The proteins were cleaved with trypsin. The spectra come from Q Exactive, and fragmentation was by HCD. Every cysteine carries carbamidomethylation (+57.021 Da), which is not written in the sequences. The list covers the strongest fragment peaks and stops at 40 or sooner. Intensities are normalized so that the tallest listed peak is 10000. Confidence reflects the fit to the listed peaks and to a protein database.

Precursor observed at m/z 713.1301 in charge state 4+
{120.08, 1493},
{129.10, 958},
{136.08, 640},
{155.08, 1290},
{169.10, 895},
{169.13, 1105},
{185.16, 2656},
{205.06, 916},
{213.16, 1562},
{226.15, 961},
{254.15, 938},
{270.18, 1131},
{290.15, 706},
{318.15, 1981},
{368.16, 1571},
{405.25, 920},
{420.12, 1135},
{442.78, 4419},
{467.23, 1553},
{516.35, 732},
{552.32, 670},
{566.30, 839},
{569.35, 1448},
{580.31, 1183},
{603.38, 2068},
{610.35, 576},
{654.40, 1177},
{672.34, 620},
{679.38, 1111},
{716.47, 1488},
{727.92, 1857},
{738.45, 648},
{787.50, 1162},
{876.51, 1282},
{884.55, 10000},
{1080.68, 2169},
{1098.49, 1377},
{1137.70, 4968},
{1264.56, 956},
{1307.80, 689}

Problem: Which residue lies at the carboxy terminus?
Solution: K, that is, lysine.

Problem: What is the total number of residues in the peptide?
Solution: 28 residues in total.

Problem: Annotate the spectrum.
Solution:
120.08  imm(F)
129.10  y1-H2O
136.08  imm(Y)
155.08  int(GP)
169.10  int(PA)
185.16  a2
205.06  int(M[Oxidation]G)
213.16  b2
254.15  int(GPV)
270.18  b3
318.15  int(IM[Oxidation]G)
368.16  int(GYF)
420.12  int(SGCD)
442.78  y9²⁺
467.23  int(VGYF)
516.35  y5
552.32  y17³⁺
569.35  y12²⁺
580.31  b5
603.38  y6
654.40  y14²⁺
679.38  b6
716.47  y7
727.92  y15²⁺
787.50  y8
876.51  y18²⁺
884.55  y9
1080.68  y11
1098.49  b10
1137.70  y12
1264.56  b12-H2O
1307.80  y14

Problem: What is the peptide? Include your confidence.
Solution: IVGYFVSGCDPSIM[Oxidation]GIGPVPAISGALKK, probability 0.99

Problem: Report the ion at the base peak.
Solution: The identity of the m/z 884.55 peak is y9: the last 9 residues (PAISGALKK), charge 1+.